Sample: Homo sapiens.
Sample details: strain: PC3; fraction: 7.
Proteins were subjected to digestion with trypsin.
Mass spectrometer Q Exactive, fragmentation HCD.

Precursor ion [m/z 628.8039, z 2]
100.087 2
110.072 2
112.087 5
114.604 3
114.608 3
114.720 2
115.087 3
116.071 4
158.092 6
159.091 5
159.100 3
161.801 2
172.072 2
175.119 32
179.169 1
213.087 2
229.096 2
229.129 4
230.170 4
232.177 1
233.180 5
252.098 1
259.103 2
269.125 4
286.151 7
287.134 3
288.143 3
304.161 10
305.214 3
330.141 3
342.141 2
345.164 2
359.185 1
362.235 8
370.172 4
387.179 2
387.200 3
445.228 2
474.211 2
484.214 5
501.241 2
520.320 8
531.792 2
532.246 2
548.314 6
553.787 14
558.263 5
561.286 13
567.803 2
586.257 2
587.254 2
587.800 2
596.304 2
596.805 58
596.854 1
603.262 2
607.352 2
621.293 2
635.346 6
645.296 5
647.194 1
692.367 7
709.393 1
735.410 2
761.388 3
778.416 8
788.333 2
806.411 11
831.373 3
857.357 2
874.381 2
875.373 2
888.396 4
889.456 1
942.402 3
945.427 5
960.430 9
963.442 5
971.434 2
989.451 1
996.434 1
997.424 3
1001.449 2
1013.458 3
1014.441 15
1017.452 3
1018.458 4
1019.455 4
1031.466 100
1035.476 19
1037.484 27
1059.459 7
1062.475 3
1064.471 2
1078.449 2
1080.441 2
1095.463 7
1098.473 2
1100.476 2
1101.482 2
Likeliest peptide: (tmtpro)-GWSGNM(ox)ER (prob. 99%)
Mods: a TMTpro tag on the N-terminus and oxidation on M6; Formula: C46[13C]7H82N14[15N]2O17S; Calculated mass: 1255.5940 Da; Error: -0.6 ppm; Intensity explained: 35%; Backbone bonds with an ion: 7 of 7; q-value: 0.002; Measured neutral mass: 1255.593 Da; Specificity: one end was not made by the enzyme; Stretches of unproven order: none
Fragment ions: 112.09 immonium R-NH3 | 158.09 y_1-NH3+ | 159.09 immonium W | 175.12 y_1+ | 286.15 y_2-H2O+ | 287.13 y_2-NH3+ | 304.16 y_2+ | 305.21 cleaved tag | 362.24 b_1+ | 387.20 y_3-CH4SO+ | 501.24 y_4-CH4SO+ | 520.32 a_2+ | 548.31 b_2+ | 558.26 y_5-CH4SO+ | 596.81 prec-CH4SO++ | 607.35 a_3+ | 635.35 b_3+ | 645.30 y_6-CH4SO+ | 692.37 b_4+ | 778.42 a_5+ | 806.41 b_5+ | 831.37 y_7-CH4SO+ | 1064.47 b_7-H2O+